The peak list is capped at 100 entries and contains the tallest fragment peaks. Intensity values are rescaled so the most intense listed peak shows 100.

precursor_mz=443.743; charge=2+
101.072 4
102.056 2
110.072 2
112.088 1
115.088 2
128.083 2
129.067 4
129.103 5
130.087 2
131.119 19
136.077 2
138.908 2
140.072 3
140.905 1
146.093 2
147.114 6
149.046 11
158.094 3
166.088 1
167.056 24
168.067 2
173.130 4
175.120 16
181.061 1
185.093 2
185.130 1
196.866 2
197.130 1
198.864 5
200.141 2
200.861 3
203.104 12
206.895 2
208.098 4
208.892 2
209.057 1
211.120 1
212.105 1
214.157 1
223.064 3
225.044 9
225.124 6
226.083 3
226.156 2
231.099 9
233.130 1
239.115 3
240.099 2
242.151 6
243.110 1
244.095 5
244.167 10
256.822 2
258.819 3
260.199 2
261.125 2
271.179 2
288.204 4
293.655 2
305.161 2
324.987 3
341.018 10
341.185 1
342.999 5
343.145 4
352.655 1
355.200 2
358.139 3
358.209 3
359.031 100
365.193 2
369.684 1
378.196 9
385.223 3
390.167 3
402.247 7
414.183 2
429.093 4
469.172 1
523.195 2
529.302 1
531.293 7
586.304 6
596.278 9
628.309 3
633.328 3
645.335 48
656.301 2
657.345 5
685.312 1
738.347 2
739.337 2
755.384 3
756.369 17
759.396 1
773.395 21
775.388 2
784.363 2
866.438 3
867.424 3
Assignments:
y1: 175.120
y2: 288.204
y3: 402.247
y4: 531.293
y5: 645.335
y6: 773.395
b2: 242.151
y1-NH3: 158.094
y2-NH3: 271.179
y3-NH3: 385.223
y5-NH3: 628.309
y6-H2O: 755.384
y6-NH3: 756.369
y6-H2O 2+: 378.196
b2-NH3: 225.124
a2: 214.157
int(NEN): 358.139
Q immonium: 101.072
E immonium: 102.056
R-NH3 immonium: 112.088
Candidate: IQNENIR, high, 99%
Mods: none
Calculated monoisotopic mass: 885.4668 Da
Explained intensity: 30%
Cleavages seen: 6 of 6
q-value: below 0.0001
Organism: Candida albicans
Measured neutral mass: 885.471 Da
Residues the ladder does not order: none

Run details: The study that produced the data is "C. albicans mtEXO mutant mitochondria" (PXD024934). The sample material stems from Candida albicans. The proteins underwent trypsin digestion. The fragmentation method was HCD, and the measurements were made on LTQ Orbitrap Elite.